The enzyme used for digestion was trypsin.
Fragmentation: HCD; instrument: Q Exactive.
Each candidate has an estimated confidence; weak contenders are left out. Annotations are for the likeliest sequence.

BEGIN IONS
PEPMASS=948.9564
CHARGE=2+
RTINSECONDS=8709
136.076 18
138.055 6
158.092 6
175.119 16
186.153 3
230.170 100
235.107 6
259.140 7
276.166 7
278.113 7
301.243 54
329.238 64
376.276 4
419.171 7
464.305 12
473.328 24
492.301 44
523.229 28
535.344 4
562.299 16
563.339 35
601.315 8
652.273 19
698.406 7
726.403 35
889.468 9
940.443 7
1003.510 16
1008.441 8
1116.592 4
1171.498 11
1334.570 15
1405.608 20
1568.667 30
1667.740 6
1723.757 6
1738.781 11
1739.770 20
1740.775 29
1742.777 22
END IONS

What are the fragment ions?
136.076 imm(Y)
158.092 y1-NH3
175.119 y1
230.170 intact tag
235.107 internal-YA
259.140 y2-NH3
276.166 y2
278.113 internal-YN
301.243 a1
329.238 b1
419.171 y3-NH3
464.305 a2
492.301 b2
523.229 y4
535.344 a3
563.339 b3
652.273 y5
698.406 a4
726.403 b4
889.468 b5
940.443 prec-NH3++
1003.510 b6
1008.441 y8
1116.592 b7
1171.498 y9
1334.570 y10
1405.608 y11
1568.667 y12

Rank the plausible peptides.
[TMT6plex]-VYAYYNLEESC[Carbamidomethyl]TR
Confidence: 99%

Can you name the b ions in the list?
b1, b2, b3, b4, b5, b6 and b7.

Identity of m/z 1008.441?
m/z 1008.441: y8, the last 8 residues (NLEESCTR), charge 1+.

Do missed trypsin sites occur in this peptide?
None.

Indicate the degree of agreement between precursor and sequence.
Calculated m/z 948.9536 implies an error of +2.9 ppm.